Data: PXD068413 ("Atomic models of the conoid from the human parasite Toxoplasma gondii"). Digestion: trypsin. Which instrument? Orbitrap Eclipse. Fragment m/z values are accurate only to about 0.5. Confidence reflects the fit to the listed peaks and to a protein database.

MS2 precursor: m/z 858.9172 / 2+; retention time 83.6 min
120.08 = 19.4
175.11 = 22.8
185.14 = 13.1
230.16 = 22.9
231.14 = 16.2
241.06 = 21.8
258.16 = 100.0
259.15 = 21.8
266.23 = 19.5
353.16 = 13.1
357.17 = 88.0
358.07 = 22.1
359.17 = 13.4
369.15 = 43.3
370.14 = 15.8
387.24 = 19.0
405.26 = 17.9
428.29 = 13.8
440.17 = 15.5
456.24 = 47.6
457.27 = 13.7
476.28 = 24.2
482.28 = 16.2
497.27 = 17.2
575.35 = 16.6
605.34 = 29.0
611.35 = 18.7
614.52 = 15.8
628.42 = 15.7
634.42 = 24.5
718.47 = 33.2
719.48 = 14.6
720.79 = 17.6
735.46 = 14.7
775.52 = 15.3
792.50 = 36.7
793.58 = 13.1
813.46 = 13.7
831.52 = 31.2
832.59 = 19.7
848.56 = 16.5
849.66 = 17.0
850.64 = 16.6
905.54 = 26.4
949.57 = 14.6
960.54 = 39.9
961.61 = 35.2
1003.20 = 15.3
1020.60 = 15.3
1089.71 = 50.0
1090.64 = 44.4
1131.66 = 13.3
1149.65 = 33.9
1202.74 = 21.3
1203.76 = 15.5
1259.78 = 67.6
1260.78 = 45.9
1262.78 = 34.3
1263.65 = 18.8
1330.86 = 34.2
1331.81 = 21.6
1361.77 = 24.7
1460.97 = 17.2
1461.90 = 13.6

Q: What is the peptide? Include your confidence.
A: EEQAGLEELLEATER, 0.99

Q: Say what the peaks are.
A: 175.11 [y1]; 405.26 [y3]; 476.28 [y4]; 605.34 [y5]; 718.47 [y6]; 831.52 [y7]; 960.54 [y8]; 1089.71 [y9]; 1202.74 [y10]; 1259.78 [y11]; 1330.86 [y12]; 259.15 [b2]; 387.24 [b3]; 628.42 [b6]; 813.46 [y7-H2O]; 241.06 [b2-H2O]; 369.15 [b3-H2O]; 440.17 [b4-H2O]; 497.27 [b5-H2O]; 611.35 [b6-NH3]; 719.48 [y6 M+1]; 832.59 [y7 M+1]; 1203.76 [y10 M+1]; 1260.78 [y11 M+1]; 1331.81 [y12 M+1]

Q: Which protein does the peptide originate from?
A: Uncharacterized protein (TGME49_257370, A0A125YUP8), residues 314 to 328.

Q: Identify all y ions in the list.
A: y1, y3, y4, y5, y6, y7, y8, y9, y10, y11 and y12.

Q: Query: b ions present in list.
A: b2, b3 and b6.

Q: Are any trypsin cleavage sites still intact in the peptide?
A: Zero.